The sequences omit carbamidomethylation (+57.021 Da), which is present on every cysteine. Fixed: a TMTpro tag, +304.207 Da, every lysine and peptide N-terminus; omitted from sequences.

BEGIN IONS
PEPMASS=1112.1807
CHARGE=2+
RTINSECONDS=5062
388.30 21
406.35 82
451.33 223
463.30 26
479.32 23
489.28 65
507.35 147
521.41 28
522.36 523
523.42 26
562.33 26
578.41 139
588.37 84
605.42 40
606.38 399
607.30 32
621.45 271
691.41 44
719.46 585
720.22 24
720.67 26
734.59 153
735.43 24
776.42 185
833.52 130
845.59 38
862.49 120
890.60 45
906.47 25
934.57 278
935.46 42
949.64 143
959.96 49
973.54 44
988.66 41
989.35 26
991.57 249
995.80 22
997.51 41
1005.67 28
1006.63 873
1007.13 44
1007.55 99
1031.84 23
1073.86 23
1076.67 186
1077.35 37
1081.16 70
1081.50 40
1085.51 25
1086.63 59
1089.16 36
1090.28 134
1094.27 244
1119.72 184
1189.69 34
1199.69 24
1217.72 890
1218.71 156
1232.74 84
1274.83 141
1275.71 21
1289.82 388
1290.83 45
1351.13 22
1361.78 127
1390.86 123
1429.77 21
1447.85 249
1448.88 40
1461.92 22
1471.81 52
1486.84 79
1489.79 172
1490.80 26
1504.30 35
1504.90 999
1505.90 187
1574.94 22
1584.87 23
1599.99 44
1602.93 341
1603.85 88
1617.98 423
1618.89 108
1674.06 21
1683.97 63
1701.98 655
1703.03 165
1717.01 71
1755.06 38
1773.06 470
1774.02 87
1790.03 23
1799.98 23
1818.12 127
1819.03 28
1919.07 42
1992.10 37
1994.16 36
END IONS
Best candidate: TTVIGGTGLIGSQLVAK
Confidence in the match: confident
Elemental formula: C87[13C]14H177N21[15N]4O29; Intensity explained: 89%; Bonds covered: 16 of 16; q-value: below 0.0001; Source protein: Putative secreted protein (KY5_0672, A0A291Q1S5); Protein positions: 3-19; Residues whose order the peaks leave open: none
Fragment ions: b1+ 406.35 | y1+ 451.33 | a2+ 479.32 | b2-H2O+ 489.28 | b2+ 507.35 | y2+ 522.36 | y2+ iso1 523.42 | a3+ 578.41 | b3-H2O+ 588.37 | b3+ 606.38 | b3+ iso1 607.30 | y3+ 621.45 | a4+ 691.41 | b4+ 719.46 | y4+ 734.59 | y4+ iso1 735.43 | b5+ 776.42 | b6+ 833.52 | y5-NH3+ 845.59 | y5+ 862.49 | a7+ 906.47 | b7+ 934.57 | b7+ iso1 935.46 | y6+ 949.64 | b8-H2O+ 973.54 | y7-H2O+ 988.66 | b8+ 991.57 | y7+ 1006.63 | a9+ 1076.67 | b9-H2O+ 1086.63 | y8+ 1119.72 | b10-H2O+ 1199.69 | b10+ 1217.72 | b10+ iso1 1218.71 | y9+ 1232.74 | b11+ 1274.83 | b11+ iso1 1275.71 | y10+ 1289.82 | y10+ iso1 1290.83 | b12+ 1361.78 | y11+ 1390.86 | y12-H2O+ 1429.77 | y12+ 1447.85 | y12+ iso1 1448.88 | a13+ 1461.92 | b13-H2O+ 1471.81 | y13-H2O+ 1486.84 | b13+ 1489.79 | b13+ iso1 1490.80 | y13+ 1504.90 | y13+ iso1 1505.90 | a14+ 1574.94 | b14-H2O+ 1584.87 | y14-H2O+ 1599.99 | b14+ 1602.93 | b14+ iso1 1603.85 | y14+ 1617.98 | y14+ iso1 1618.89 | a15+ 1674.06 | b15-H2O+ 1683.97 | b15+ 1701.98 | b15+ iso1 1703.03 | y15+ 1717.01 | b16-H2O+ 1755.06 | b16+ 1773.06 | b16+ iso1 1774.02 | y16+ 1818.12 | y16+ iso1 1819.03

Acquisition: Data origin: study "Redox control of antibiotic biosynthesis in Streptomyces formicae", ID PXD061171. Sample source (organism): Streptomyces formicae. Digest: trypsin. MS2 spectra: CID, acquired on Orbitrap Eclipse. Low-resolution MS/MS; allow 0.5 m/z on fragment masses.